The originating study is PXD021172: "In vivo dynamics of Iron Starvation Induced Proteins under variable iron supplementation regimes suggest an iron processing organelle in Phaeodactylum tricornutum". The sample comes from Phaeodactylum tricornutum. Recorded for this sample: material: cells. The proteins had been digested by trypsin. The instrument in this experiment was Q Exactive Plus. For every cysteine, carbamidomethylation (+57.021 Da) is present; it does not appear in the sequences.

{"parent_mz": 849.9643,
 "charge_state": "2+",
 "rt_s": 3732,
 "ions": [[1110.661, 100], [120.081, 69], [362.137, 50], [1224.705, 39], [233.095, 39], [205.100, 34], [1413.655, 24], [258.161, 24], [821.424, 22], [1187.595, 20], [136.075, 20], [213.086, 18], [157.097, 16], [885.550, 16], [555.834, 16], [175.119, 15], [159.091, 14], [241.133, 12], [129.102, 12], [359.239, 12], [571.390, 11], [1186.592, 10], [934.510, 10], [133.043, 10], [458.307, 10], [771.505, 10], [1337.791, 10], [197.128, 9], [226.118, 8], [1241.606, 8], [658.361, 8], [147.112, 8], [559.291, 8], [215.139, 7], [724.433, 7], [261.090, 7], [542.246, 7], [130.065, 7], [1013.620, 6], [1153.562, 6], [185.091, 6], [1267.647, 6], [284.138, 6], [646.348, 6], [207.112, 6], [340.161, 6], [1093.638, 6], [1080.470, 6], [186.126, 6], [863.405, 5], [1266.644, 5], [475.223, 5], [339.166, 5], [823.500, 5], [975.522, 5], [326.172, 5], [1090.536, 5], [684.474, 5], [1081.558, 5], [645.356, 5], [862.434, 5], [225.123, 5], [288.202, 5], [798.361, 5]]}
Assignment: TMEINPQNSIIVALR
Certainty: almost certain
Modified residues: none
Formula: C73H127N21O23S
Error: +0.4 ppm
Protein's organism: Phaeodactylum tricornutum
Residues whose order the peaks leave open: T1-M2, P6-Q7
Identified fragments: y1 at 175.119; a2 at 205.100; internal PQ at 226.118; b2 at 233.095; internal ME at 261.090; y2 at 288.202; internal NPQ at 340.161; y3 at 359.239; b3 at 362.137; y4 at 458.307; b4 at 475.223; y10²⁺ at 555.834; y5 at 571.390; y6 at 684.474; y7 at 771.505; y8 at 885.550; y10-NH3 at 1093.638; y10 at 1110.661; y11 at 1224.705; b11 at 1241.606; y12 at 1337.791